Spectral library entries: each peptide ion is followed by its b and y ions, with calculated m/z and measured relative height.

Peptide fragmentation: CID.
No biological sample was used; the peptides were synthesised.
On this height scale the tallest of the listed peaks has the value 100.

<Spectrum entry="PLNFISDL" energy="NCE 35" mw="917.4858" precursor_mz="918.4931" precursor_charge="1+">
<productMz>325.187 447.245 472.255 585.340 594.313 672.372 708.356 787.398 821.440</productMz>
<I>9.0 2.0 19.0 38.0 4.0 19.0 7.0 100.0 6.0</I>
<assignment>"b3" "y4" "b4" "b5" "y5" "b6" "y6" "b7" "y7"</assignment>
</Spectrum>

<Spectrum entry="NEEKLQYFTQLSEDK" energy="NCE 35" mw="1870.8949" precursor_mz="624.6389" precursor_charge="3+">
<productMz>239.611 244.093 262.140 307.661 360.182 371.690 373.135 391.182 410.706 453.222 478.214 484.240 501.230 526.756 565.772 577.280 591.298 614.314 641.309 686.343 697.851 719.357 741.367 742.373 750.391 805.888 814.912 820.405 863.402 879.433 905.436 967.473 1052.505 1130.536 1153.552</productMz>
<I>2.0 11.0 9.0 1.0 3.0 6.0 8.0 9.0 7.0 10.0 37.0 17.0 3.0 14.0 15.0 10.0 25.0 4.0 17.0 3.0 25.0 20.0 12.0 12.0 13.0 33.0 100.0 41.0 7.0 11.0 11.0 13.0 4.0 10.0 3.0</I>
<assignment>"y4²⁺" "b2" "y2" "b5²⁺" "y6²⁺" "b6²⁺" "b3" "y3" "y7²⁺" "b7²⁺" "y4" "y8²⁺" "b4" "b8²⁺" "y9²⁺" "b9²⁺" "y5" "b5" "b10²⁺" "y11²⁺" "b11²⁺" "y6" "b12²⁺" "b6" "y12²⁺" "b13²⁺" "y13²⁺" "y7" "b14²⁺" "y14²⁺" "b7" "y8" "b8" "y9" "b9"</assignment>
</Spectrum>

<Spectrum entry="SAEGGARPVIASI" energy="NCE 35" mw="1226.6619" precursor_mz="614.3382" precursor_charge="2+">
<productMz>219.134 290.171 403.255 413.214 469.756 505.275 535.304 548.791 599.376 629.300 825.421 826.515 938.505 1009.543 1096.575</productMz>
<I>10.0 8.0 7.0 4.0 31.0 66.0 4.0 100.0 17.0 29.0 30.0 12.0 37.0 33.0 2.0</I>
<assignment>"y2" "y3" "y4" "b9²⁺" "b10²⁺" "b11²⁺" "y11²⁺" "b12²⁺" "y6" "b7" "b9" "y8" "b10" "b11" "b12"</assignment>
</Spectrum>

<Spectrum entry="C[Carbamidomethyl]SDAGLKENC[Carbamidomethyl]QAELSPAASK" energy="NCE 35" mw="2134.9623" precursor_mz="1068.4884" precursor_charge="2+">
<productMz>363.097 434.134 473.272 491.155 560.304 604.240 667.777 673.388 732.334 766.872 802.430 823.414 832.356 851.925 861.377 873.468 887.444 944.957 951.920 975.420 988.473 995.436 1001.526 1135.451 1161.557 1263.509 1275.600 1334.546 1404.642 1463.589 1532.737 1576.673 1645.821 1663.705 1702.843 1831.795 1902.832</productMz>
<I>2.2 2.2 55.6 5.6 35.5 8.9 2.2 23.3 8.9 14.4 18.9 5.6 4.4 11.1 10.0 24.4 100.0 16.7 3.3 10.0 6.7 4.4 12.2 4.4 17.8 12.2 36.7 7.8 42.2 24.4 30.0 36.7 13.3 38.9 5.6 5.6 4.4</I>
<assignment>"b3" "b4" "y5" "b5" "y6" "b6" "b12²⁺" "y7" "b7" "y14²⁺" "y8" "y15²⁺" "b15²⁺" "y16²⁺" "b8" "y9" "y17²⁺" "y18²⁺" "b18²⁺" "b9" "y19²⁺" "b19²⁺" "y10" "b10" "y11" "b11" "y12" "b12" "y13" "b13" "y14" "b14" "y15" "b15" "y16" "b17" "b18"</assignment>
</Spectrum>